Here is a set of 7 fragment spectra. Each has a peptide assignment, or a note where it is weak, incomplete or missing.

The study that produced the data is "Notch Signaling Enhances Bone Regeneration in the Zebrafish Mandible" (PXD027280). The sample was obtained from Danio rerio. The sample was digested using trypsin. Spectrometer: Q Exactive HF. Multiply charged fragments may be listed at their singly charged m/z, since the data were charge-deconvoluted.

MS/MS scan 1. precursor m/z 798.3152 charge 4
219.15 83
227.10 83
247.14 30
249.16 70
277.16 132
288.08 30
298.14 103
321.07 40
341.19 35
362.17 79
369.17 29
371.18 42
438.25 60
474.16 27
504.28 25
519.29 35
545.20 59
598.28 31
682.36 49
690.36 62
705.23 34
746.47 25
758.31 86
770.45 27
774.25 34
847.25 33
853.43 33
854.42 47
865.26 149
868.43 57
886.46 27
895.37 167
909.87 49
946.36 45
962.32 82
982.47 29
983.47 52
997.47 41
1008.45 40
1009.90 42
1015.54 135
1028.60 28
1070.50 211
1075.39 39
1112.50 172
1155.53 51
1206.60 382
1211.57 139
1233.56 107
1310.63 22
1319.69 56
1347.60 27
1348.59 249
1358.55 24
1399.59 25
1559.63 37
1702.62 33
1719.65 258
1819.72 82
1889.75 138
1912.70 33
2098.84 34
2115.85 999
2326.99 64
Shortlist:
1. DGDWAC[Carbamidomethyl]C[Carbamidomethyl]PLPEAVC[Carbamidomethyl]C[Carbamidomethyl]EDFIHC[Carbamidomethyl]C[Carbamidomethyl]PHGK 90%
2. DGEWGC[Carbamidomethyl]C[Carbamidomethyl]PLPEAVC[Carbamidomethyl]C[Carbamidomethyl]EDFIHC[Carbamidomethyl]C[Carbamidomethyl]PHGK 10%
Labelled peaks (top candidate):
m/z 227.10: int PE
m/z 288.08: b3
m/z 298.14: int PEA
m/z 321.07: int C[Carbamidomethyl]C[Carbamidomethyl]
m/z 371.18: int C[Carbamidomethyl]PL
m/z 438.25: y4
m/z 474.16: b4
m/z 545.20: b5
m/z 598.28: y5
m/z 705.23: b6
m/z 758.31: y6
m/z 847.25: b7-H2O
m/z 865.26: b7
m/z 895.37: y7
m/z 909.87: y14^2+
m/z 962.32: b8
m/z 1008.45: y8
m/z 1009.90: y16^2+
m/z 1075.39: b9
m/z 1155.53: y9
m/z 1399.59: y11
m/z 1559.63: y12
m/z 1702.62: y13-NH3
m/z 1719.65: y13
m/z 1889.75: y15
m/z 2098.84: y17-NH3
m/z 2115.85: y17

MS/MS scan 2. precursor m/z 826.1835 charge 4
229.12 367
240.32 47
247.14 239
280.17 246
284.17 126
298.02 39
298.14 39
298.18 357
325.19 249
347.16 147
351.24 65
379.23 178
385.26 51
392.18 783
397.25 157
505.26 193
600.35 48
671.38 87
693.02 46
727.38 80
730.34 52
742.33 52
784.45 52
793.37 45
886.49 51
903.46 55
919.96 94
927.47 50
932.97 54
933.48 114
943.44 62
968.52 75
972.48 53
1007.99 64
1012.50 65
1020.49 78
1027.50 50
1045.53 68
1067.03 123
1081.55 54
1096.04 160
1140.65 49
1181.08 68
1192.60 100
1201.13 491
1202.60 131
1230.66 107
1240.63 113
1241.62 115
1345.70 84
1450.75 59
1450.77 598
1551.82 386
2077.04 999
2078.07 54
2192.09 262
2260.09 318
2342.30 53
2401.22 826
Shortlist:
1. DIYLPVTVPINPDGTFTIDK[Carbamidomethyl]DFLSWIHK 30%
Labelled peaks:
m/z 229.12: b2
m/z 280.17: int PVT-H2O
m/z 284.17: y2
m/z 298.18: int PVT
m/z 325.19: int PIN
m/z 392.18: b3
m/z 397.25: int PVTV
m/z 505.26: b4
m/z 693.02: y17^3+
m/z 932.97: y15^2+
m/z 1045.53: y8
m/z 1096.04: y18^2+
m/z 1192.60: y20-NH3^2+
m/z 1201.13: y20^2+
m/z 1230.66: y9
m/z 1241.62: y21-H2O^2+
m/z 1345.70: y10
m/z 2077.04: y17
m/z 2401.22: y20

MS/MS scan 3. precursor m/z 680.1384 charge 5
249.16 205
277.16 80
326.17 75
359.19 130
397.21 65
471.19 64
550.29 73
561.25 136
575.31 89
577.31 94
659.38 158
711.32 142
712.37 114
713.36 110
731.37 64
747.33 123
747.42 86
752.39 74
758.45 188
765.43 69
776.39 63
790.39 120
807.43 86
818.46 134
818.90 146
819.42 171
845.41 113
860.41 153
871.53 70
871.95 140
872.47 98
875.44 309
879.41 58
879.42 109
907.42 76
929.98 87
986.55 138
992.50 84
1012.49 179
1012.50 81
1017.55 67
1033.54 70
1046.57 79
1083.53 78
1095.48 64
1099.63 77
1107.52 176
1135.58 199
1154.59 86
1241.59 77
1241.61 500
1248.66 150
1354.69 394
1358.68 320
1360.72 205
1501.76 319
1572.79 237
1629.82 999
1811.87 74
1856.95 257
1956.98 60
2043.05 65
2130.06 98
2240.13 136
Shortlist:
1. LYSSPEVSFQQSSVNLGAFISAAHYHASIER isolated at M+1 95%
Labelled peaks:
m/z 249.16: a2
m/z 277.16: b2
m/z 326.17: int PEV
m/z 575.31: y5
m/z 712.37: y6
m/z 776.39: b7
m/z 845.41: b8-H2O
m/z 871.95: y16^2+
m/z 875.44: y7
m/z 1012.49: y8
m/z 1083.53: y9
m/z 1154.59: y10
m/z 1241.61: y11
m/z 1354.69: y12
m/z 1501.76: y13
m/z 1572.79: y14
m/z 1629.82: y15
m/z 1856.95: y17
m/z 2043.05: y19
m/z 2130.06: y20
m/z 2240.13: y21-H2O

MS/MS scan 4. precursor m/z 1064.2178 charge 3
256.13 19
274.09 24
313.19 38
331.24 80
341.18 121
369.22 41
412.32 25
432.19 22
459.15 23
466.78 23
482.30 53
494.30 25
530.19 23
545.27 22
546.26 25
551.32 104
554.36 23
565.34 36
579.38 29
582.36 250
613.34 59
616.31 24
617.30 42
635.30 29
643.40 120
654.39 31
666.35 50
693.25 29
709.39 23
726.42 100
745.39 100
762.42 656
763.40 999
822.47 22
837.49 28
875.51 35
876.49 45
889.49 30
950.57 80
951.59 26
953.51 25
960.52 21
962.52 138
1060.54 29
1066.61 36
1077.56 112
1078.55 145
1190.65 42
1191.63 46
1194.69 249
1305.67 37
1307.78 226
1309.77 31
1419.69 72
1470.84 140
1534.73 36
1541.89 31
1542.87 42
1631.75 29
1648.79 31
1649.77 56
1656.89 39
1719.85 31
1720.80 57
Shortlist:
1. KLPSGVPASLLMLYADN[Deamidated]NDIDSIPNGYLAK 45%
2. KLPSGVPASLLMLYADNN[Deamidated]DIDSIPNGYLAK 40%
3. KLPSGVPASLLMLYADNNDIDSIPN[Deamidated]GYLAK 10%
Labelled peaks (top candidate):
m/z 256.13: int PAS
m/z 331.24: y3
m/z 341.18: int PSGV
m/z 369.22: int PASL
m/z 432.19: int PNGY
m/z 466.78: b10-H2O^2+
m/z 482.30: int PASLL
m/z 494.30: y4
m/z 545.27: int PNGYL
m/z 551.32: y5
m/z 554.36: a6
m/z 565.34: b6-NH3
m/z 582.36: b6
m/z 613.34: int PASLLM
m/z 616.31: int PNGYLA
m/z 654.39: b13^2+
m/z 745.39: y7-NH3
m/z 762.42: y7
m/z 837.49: b9
m/z 875.51: y8
m/z 950.57: b10
m/z 962.52: y9
m/z 1060.54: y10-NH3
m/z 1077.56: y10
m/z 1190.65: y11
m/z 1194.69: b12
m/z 1305.67: y12
m/z 1307.78: b13
m/z 1470.84: b14
m/z 1534.73: y14
m/z 1541.89: b15
m/z 1631.75: y15-H2O
m/z 1649.77: y15
m/z 1656.89: b16
m/z 1720.80: y16

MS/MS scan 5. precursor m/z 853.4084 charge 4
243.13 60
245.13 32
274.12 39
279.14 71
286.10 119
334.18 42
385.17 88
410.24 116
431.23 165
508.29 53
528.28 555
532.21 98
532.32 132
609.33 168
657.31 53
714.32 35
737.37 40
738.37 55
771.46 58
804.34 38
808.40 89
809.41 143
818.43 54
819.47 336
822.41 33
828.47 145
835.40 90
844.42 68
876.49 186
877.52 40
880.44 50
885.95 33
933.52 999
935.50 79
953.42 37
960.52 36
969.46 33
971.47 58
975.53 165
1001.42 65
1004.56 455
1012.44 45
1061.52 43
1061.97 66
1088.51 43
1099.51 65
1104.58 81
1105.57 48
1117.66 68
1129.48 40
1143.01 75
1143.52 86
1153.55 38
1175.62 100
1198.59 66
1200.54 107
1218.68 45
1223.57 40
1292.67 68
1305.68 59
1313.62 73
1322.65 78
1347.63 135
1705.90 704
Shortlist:
1. SILNN[Deamidated]GHSFQVDFVDDDNSSTLAGGPITGIYR 75%
2. SILN[Deamidated]NGHSFQVDFVDDDNSSTLAGGPITGIYR 15%
Labelled peaks (top candidate):
m/z 334.18: int GIY
m/z 410.24: y7^2+
m/z 508.29: y4
m/z 609.33: y5
m/z 657.31: b12^2+
m/z 737.37: b7
m/z 819.47: y7
m/z 876.49: y8
m/z 933.52: y9
m/z 971.47: b9
m/z 1001.42: b18-NH3^2+
m/z 1004.56: y10
m/z 1099.51: b10
m/z 1117.66: y11
m/z 1198.59: b11
m/z 1218.68: y12
m/z 1313.62: b12

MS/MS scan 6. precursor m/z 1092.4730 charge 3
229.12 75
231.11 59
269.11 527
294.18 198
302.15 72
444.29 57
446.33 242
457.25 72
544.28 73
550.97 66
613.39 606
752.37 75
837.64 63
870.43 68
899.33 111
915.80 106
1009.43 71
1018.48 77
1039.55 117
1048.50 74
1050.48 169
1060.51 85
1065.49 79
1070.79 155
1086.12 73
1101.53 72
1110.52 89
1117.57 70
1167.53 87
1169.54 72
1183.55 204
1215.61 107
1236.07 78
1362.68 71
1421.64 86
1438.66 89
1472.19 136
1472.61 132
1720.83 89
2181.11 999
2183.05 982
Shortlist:
1. MHSEDSPDHHDHQFFFLDNM[Oxidation]VFSYFK isolated at M+2 55%
Labelled peaks:
m/z 269.11: b2
m/z 294.18: y2
m/z 457.25: y3
m/z 544.28: y4
m/z 899.33: b8
m/z 1086.12: parent-NH3^3+
m/z 1110.52: y17-H2O^2+
m/z 1215.61: y10-CH4SO
m/z 1362.68: y11-CH4SO
m/z 1720.83: y13

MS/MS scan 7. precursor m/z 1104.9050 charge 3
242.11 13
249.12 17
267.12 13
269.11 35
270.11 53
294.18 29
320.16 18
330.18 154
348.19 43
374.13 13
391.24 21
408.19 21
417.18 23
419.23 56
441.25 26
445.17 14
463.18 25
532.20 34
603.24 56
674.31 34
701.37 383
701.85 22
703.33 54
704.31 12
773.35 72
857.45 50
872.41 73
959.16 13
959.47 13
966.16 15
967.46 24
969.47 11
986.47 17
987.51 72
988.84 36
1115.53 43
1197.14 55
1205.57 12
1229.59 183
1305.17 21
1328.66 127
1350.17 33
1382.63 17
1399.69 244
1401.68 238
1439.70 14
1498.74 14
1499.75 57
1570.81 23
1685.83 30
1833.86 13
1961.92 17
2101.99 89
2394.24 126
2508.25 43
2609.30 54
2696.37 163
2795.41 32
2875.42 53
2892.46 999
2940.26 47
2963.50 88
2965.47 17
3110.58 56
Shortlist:
1. VTFAPVSTDGQAQRPLQLPVTHNAYAELMR isolated at M+2 90%
Labelled peaks:
m/z 249.12: int TF
m/z 320.16: int TFA
m/z 330.18: b3-H2O
m/z 348.19: b3
m/z 391.24: a4
m/z 419.23: b4
m/z 967.46: y8
m/z 1197.14: y21^2+
m/z 1205.57: y10
m/z 1305.17: y23^2+
m/z 1401.68: y12
m/z 2508.25: y22
m/z 2609.30: y23
m/z 2696.37: y24
m/z 2795.41: y25
m/z 2875.42: b27-NH3
m/z 2892.46: b27
m/z 2963.50: y27
m/z 3110.58: y28